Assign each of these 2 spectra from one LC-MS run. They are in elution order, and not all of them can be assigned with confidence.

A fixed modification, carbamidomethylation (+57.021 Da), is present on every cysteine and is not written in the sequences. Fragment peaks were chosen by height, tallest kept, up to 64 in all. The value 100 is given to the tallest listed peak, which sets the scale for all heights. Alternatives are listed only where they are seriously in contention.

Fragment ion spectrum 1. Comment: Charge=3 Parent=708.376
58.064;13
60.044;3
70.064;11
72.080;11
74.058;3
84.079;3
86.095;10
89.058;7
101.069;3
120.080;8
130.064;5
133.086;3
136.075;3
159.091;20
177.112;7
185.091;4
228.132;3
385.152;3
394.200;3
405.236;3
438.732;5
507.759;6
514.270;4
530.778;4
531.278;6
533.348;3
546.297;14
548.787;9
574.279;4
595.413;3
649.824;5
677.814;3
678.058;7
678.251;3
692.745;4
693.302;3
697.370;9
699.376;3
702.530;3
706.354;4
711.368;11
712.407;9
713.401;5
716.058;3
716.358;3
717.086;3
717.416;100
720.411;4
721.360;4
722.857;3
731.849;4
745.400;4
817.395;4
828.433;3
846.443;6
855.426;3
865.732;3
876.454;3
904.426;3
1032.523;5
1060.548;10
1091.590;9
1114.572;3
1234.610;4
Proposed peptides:
#1 RPGVYTATWPYLNWIASK (0.45)
Assigned peaks: {"imm(S)": 60.044, "imm(P)": 70.064, "imm(V)": 72.080, "imm(K-NH3)": 84.079, "imm(L/I)": 86.095, "imm(Y)": 136.075, "imm(W)": 159.091, "b9-H2O++": 507.759, "y9++": 546.297, "b7": 745.400, "b8-H2O": 828.433, "b8": 846.443, "b9": 1032.523, "y9": 1091.590}

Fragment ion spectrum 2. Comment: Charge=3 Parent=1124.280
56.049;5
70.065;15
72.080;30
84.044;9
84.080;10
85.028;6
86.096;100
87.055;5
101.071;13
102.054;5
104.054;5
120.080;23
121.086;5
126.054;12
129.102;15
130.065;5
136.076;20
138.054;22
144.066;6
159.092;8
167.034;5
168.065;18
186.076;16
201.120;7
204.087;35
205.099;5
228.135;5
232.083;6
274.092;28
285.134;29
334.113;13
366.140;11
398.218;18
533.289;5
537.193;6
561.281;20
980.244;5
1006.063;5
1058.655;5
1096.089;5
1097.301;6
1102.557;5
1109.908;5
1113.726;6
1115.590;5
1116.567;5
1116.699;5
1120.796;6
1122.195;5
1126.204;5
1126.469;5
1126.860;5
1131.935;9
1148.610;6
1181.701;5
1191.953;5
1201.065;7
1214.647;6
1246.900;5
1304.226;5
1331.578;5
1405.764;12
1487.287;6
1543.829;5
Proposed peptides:
#1 FHLYPEVIIAFWYRTIVGLMNFIGLETK (0.55)
Assigned peaks: {"imm(P)": 70.065, "imm(V)": 72.080, "imm(E-H2O)": 84.044, "imm(K-NH3)": 84.080, "imm(L/I)": 86.096, "imm(N)": 87.055, "imm(E)": 102.054, "imm(M)": 104.054, "imm(F)": 120.080, "y1-H2O": 129.102, "imm(Y)": 136.076, "imm(W)": 159.092, "b2": 285.134, "b3": 398.218, "a4": 533.289, "b4": 561.281, "y10-NH3": 1148.610, "y24++": 1405.764, "y25++": 1487.287, "y26++": 1543.829}

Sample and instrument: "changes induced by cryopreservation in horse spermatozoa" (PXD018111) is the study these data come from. Source organism: Equus caballus. Colloid-centrifuged sperm washed in PBS, lysed in urea/thiourea/C7Bz0 buffer, reduced with DTT, alkylated with IAA, trypsin digested; Agilent 1290 UHPLC on AdvanceBio Peptide Mapping column, Agilent 6550 Q-TOF, positive ESI, auto MS/MS. Conditions of this sample: material: spermatozoa; method: UHPLC-Q-TOF MS/MS, positive mode. Enzyme: trypsin. The spectra were recorded with CID fragmentation.